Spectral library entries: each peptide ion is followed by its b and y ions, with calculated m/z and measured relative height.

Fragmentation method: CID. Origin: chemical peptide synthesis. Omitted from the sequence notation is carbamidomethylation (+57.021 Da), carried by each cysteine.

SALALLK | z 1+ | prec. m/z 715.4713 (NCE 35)
260.197	21	y_2
272.160	31	b_3
343.198	69	b_4
373.281	38	y_3
444.318	33	y_4
456.282	100	b_5
569.366	24	b_6

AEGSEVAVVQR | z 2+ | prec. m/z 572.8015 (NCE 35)
175.119	6	y_1
201.087	11	b_2
258.108	6	b_3
286.679	6	y_5++
303.178	29	y_2
345.140	7	b_4
402.246	100	y_3
444.251	6	y_8++
472.762	10	y_9++
474.183	17	b_5
501.314	58	y_4
537.283	14	y_10++
644.289	27	b_7
671.420	57	y_6
743.357	52	b_8
800.462	24	y_7
842.425	19	b_9
887.495	8	y_8
944.516	44	y_9
970.484	8	b_10

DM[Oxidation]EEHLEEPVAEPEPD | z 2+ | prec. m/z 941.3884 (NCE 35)
360.140	2	y_3
457.193	42	y_4
586.235	15	y_5
648.774	1	b_11++
657.273	11	y_6
658.214	3	b_5
713.296	5	b_12++
756.341	2	y_7
761.822	2	b_13++
771.298	3	b_6
810.357	5	y_14++
826.343	18	b_14++
853.394	44	y_8
874.870	13	b_15++
883.875	9	y_15++
900.340	15	b_7
982.436	9	y_9
1029.383	55	b_8
1111.479	1	y_10
1126.436	1	b_9
1225.504	38	b_10
1296.541	47	b_11
1361.622	2	y_12
1425.584	100	b_12
1651.679	30	b_14

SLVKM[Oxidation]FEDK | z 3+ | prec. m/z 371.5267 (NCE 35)
201.123	10	b_2
262.140	1	y_2
407.194	6	y_6++
456.728	100	y_7++
513.270	3	y_8++

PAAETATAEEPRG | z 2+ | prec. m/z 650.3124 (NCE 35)
240.134	7	b_3
329.193	78	y_3
329.661	9	y_6++
369.177	22	b_4
380.185	1	y_7++
458.236	38	y_4
466.228	1	y_9++
470.225	20	b_5
541.262	23	b_6
566.267	2	y_11++
587.278	60	y_5
601.786	2	y_12++
612.796	7	b_12++
642.309	32	b_7
658.315	50	y_6
713.346	17	b_8
759.363	100	y_7
830.400	75	y_8
842.389	20	b_9
931.448	88	y_9
971.432	39	b_10
1060.491	30	y_10
1131.528	29	y_11

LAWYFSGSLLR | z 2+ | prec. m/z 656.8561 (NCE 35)
288.203	7	y_2
371.208	20	b_3
401.287	6	y_3
488.319	9	y_4
534.271	19	b_4
545.341	29	y_5
564.795	100	y_9++
600.314	3	y_10++
632.373	44	y_6
681.340	19	b_5
768.372	13	b_6
779.441	71	y_7
825.393	4	b_7
912.425	3	b_8
942.504	45	y_8
1025.509	5	b_9
1128.584	17	y_9
1138.593	8	b_10
1199.621	2	y_10

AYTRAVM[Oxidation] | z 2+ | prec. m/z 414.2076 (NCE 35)
166.053	31	y_1
235.108	31	b_2
265.122	12	y_2
336.159	15	y_3
378.689	8	y_6++
492.260	12	y_4
563.294	12	b_5
593.308	100	y_5
662.362	58	b_6

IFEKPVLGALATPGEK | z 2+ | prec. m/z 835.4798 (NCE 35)
261.160	4	b_2
333.177	1	y_3
390.202	7	b_3
430.230	21	y_4
518.297	4	b_4
531.277	7	y_5
576.835	1	y_12++
602.314	5	y_6
615.350	1	b_5
640.882	14	y_13++
705.404	11	y_14++
714.419	5	b_6
715.398	8	y_7
762.427	2	b_15++
778.938	8	y_15++
786.436	6	y_8
827.503	12	b_7
843.457	12	y_9
884.524	3	b_8
955.561	4	b_9
956.541	9	y_10
1055.609	3	y_11
1068.645	4	b_10
1139.682	8	b_11
1152.662	100	y_12
1240.730	15	b_12
1280.757	3	y_13
1409.800	3	y_14
1523.847	2	b_15